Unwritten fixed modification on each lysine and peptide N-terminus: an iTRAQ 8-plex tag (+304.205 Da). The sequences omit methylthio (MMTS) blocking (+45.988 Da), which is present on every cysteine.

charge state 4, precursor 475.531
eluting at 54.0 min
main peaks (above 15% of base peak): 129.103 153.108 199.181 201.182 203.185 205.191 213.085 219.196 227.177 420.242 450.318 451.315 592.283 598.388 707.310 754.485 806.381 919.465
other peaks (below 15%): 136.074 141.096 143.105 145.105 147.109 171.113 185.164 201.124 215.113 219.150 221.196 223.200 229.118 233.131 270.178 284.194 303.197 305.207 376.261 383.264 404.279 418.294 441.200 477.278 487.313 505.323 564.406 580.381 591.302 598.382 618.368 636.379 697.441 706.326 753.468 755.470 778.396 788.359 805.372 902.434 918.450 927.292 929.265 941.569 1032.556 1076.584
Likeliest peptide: DGDDVIIIGVFK (99%)
Chemical formula: C73[13C]14H143N19[15N]2O25 | Monoisotopic mass: 1898.0974 Da | Matched intensity: 53% | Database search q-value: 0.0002 | Protein's organism: Homo sapiens
Peak annotations: 451.32 (y1 +K), 598.39 (y2 +F), 697.44 (y3 +V), 754.49 (y4 +G), 420.24 (b1 +D), 592.28 (b3 +GD), 707.31 (b4 +D), 806.38 (b5 +V), 919.47 (b6 +I), 1032.56 (b7 +I), 788.36 (b5-18), 171.11 (int. IG), 199.18 (int. II-28), 227.18 (int. II), 284.19 (int. IIG), 383.26 (int. IIGV)

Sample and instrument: In terms of species, the sample is from Homo sapiens. Digestion enzyme: trypsin. Spectra from TripleTOF 5600.